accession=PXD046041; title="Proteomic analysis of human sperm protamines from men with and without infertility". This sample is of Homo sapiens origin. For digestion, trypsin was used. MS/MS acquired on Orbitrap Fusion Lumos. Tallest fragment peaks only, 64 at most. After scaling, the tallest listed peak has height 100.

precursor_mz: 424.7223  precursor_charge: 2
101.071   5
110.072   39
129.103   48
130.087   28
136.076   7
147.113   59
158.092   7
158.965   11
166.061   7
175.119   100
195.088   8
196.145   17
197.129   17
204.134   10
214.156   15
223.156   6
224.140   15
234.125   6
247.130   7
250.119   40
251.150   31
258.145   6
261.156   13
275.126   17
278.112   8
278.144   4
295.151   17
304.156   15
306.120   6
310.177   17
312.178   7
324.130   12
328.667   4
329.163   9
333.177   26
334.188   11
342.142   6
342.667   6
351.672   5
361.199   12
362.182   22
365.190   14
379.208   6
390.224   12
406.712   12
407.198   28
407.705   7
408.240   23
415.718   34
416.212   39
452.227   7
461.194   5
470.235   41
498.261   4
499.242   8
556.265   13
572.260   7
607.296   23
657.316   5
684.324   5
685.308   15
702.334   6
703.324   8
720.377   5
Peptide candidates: {"QLHHGEK": "very high, 99%"}
Formula: C36H57N13O11; From protein: Semenogelin-2 (SEMG2, Q02383); Species: Homo sapiens; Neutral mass: 847.430 Da
Ion assignments: a1+ = 101.07 | immonium H = 110.07 | y1-H2O+ = 129.10 | y1-NH3+ = 130.09 | y1+ = 147.11 | int. HG = 195.09 | a2+ = 214.16 | int. LH-CO = 223.16 | b2-H2O+ = 224.14 | int. HH-CO = 247.13 | int. LH = 251.15 | y2-H2O+ = 258.15 | int. HH = 275.13 | b5-H2O++ = 278.14 | y5-H2O++ = 295.15 | y5++ = 304.16 | int. HGE-H2O = 306.12 | int. HGE = 324.13 | y3+ = 333.18 | b6-H2O++ = 342.67 | b6++ = 351.67 | b3-H2O+ = 361.20 | b3-NH3+ = 362.18 | b3+ = 379.21 | precursor-H2O++ = 415.72 | precursor-NH3++ = 416.21 | y4-H2O+ = 452.23 | y4+ = 470.24 | b4-H2O+ = 498.26 | b4-NH3+ = 499.24 | b5-NH3+ = 556.27 | y5+ = 607.30 | b6-H2O+ = 684.32 | b6-NH3+ = 685.31 | b6+ = 702.33 | y6+ = 720.38